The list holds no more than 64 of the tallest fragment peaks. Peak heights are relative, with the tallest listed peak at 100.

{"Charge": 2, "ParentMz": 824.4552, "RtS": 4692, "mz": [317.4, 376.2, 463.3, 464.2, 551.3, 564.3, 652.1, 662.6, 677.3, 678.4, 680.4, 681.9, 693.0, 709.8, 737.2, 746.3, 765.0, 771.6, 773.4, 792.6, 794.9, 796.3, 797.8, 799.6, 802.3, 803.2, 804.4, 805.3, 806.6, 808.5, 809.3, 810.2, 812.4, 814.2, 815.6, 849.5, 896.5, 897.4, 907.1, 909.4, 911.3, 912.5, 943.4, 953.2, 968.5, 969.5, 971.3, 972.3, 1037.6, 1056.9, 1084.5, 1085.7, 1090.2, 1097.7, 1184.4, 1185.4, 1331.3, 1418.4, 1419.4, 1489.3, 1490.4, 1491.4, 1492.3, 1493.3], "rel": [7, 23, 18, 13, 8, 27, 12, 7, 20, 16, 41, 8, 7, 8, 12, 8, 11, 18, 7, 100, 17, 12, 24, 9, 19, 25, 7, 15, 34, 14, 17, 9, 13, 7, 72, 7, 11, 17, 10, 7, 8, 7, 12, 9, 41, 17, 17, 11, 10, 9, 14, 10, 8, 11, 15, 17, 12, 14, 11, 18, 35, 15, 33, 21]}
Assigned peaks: 376.2 (y1 +K[+229.1629]), 463.3 (y2 +S), 564.3 (y3 +T), 677.3 (y4 +L), 911.3 (y6 +SF), 968.5 (y7 +G), 1184.4 (y9 +SE), 464.2 (b2 +[+229.1629]-SF), 551.3 (b3 +S), 680.4 (b4 +E), 737.2 (b5 +G), 971.3 (b7 +SF), 1084.5 (b8 +L), 1185.4 (b9 +T), 796.3 (a6), 943.4 (a7), 815.6 (parent-18^2+), 969.5 (y7 isotope), 972.3 (b7 isotope)
Candidate sequences: {"[+229.1629]-SFSEGSFLTSK[+229.1629]": 0.99}
Elemental formula: C69[13C]8H120N14[15N]2O23; Error: +2.3 ppm; Bond coverage: 8 of 10; Source protein: Oxysterol-binding protein 2 (Osbp2, Q5QNQ6); Position in protein: 428-438; Order taken from the database: S1-F2, S6-F7

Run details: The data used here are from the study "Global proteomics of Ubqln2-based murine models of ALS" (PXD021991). Organisms in this study: Homo sapiens and Mus musculus. Recorded for this sample: material: hippocampus; tmt channels: Ubqln2 knockout and wild type littermates mixed; method: TMT10-plex SPS-MS3, Orbitrap Fusion; fraction: 1. Proteolysis: trypsin. Which fragmentation method? CID. Fragment masses are of low resolution, good to about 0.5 m/z.